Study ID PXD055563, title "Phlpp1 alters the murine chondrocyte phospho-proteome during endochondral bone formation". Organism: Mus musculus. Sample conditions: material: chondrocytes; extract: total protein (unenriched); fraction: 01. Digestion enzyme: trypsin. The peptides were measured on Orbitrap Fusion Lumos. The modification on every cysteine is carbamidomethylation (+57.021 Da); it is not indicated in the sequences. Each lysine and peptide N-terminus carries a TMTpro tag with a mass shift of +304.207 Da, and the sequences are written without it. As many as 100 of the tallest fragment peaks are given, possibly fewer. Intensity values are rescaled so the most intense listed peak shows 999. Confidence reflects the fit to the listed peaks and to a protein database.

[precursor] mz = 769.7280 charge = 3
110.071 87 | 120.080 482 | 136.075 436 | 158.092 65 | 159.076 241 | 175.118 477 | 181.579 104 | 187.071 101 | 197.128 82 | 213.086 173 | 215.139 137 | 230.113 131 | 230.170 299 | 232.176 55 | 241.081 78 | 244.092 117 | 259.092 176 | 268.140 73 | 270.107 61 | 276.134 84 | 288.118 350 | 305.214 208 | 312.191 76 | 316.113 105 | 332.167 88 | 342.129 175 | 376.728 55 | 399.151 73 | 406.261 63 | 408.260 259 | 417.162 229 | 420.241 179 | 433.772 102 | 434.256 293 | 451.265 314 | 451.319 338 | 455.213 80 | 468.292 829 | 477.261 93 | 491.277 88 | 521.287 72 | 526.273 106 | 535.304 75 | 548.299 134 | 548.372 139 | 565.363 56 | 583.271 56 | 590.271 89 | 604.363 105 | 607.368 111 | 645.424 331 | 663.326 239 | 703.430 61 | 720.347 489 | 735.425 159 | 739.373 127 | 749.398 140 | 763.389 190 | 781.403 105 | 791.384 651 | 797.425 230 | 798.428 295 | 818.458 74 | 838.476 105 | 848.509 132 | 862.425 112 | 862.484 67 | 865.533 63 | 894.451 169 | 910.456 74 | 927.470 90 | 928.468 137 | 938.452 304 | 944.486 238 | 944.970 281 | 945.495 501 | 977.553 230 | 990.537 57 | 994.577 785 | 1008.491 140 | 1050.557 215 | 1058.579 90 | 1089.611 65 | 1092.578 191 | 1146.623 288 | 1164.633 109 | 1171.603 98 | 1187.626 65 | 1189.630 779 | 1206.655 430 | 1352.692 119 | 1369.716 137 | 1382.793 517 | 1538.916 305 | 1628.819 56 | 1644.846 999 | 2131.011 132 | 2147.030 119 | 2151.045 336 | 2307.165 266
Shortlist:
#1 DGADGAFYPDEIQRPPVR | 99%
PTMs: only the fixed ones
Chemical formula: C96[13C]7H156N26[15N]2O32
Error: +0.2 ppm
Bond coverage: 13 of 17
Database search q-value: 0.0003
Protein: Tax1-binding protein 1 homolog (Tax1bp1, Q3UKC1)
Protein positions: 673-690
Organism: Mus musculus
Measured neutral mass: 2306.162 Da
Residues whose order the peaks leave open: P9-D10, Q13-R14, P15-V17
Peak labels:
y14 1644.846
y4 468.292
y8 994.577
y10-17 1189.630
b6 791.384
b5 720.347
F immonium 120.080
y1 175.118
Y immonium 136.075
y10 1206.655
y4-17 451.265
b7 938.452
precursor 2307.165
int. AD-28 159.076
b4 663.326
y8-17 977.553
tag ion 305.214
y9-17 1092.578
a6 763.389
b1 420.241
int. PDE 342.129
int. PD 213.086
y6-17 735.425
b16-18^2+ 1008.491
y11 1369.716
b3 548.299
y7-17 848.509
int. PDEIQR 739.373
y11-17 1352.692
int. GAD 244.092
y5-17 607.368
int. AD 187.071
b2 477.261
int. GAF 276.134
int. PV 197.128
int. PDEI 455.213
a7 910.456
y1-17 158.092
y7 865.533
int. PDEIQ 583.271
y6^2+ 376.728